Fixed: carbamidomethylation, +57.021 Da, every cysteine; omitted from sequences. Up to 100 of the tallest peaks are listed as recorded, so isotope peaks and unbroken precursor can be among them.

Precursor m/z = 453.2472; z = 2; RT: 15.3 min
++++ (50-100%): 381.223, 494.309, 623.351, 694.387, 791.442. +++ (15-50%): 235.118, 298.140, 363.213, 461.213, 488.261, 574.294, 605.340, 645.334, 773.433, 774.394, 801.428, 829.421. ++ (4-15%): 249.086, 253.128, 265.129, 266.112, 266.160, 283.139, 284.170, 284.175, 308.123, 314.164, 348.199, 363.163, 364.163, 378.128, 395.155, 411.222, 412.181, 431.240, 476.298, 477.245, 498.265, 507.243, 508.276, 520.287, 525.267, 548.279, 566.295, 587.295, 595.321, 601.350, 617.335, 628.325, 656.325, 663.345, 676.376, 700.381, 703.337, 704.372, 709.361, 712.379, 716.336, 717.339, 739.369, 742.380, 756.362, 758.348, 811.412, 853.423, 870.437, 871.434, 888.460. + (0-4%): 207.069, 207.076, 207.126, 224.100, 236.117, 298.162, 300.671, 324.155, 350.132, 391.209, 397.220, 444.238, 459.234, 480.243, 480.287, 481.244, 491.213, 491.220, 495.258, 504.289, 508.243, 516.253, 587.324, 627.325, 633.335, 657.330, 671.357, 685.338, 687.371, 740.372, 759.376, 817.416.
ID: NPAELPHK
Est. probability: 99%
PTMs: none; Elemental formula: C40H64N12O12; Theoretical neutral mass: 904.4767 Da; Error: +3.5 ppm; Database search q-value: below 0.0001; Taxon: Caulobacter vibrioides; Observed mass: 904.480 Da
Peaks accounted for:
y2: 284.170
y3: 381.223
y4: 494.309
y5: 623.351
y6: 694.387
y7: 791.442
b3: 283.139
b4: 412.181
b5: 525.267
b7: 759.376
y2-H2O: 266.160
y3-H2O: 363.213
y4-H2O: 476.298
y5-H2O: 605.340
y6-H2O: 676.376
y7-H2O: 773.433
b3-H2O: 265.129
b3-NH3: 266.112
b4-NH3: 395.155
precursor-H2O++: 444.238
int(PH): 235.118
int(PAE): 298.140
int(PAEL): 411.222
int(ELPH): 477.245
int(PAELP): 508.276
int(PAELPH): 645.334

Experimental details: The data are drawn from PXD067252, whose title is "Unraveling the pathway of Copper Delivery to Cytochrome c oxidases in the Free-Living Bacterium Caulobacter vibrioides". The analysed material came from Caulobacter vibrioides NA1000. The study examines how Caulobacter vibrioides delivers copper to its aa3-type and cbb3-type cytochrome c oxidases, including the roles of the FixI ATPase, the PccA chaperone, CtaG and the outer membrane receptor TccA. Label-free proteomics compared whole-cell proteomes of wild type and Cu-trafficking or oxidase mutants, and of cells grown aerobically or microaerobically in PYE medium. Experimental condition: strain: NA1000; material: whole cells. enzyme=trypsin. Instrument of acquisition: timsTOF Pro.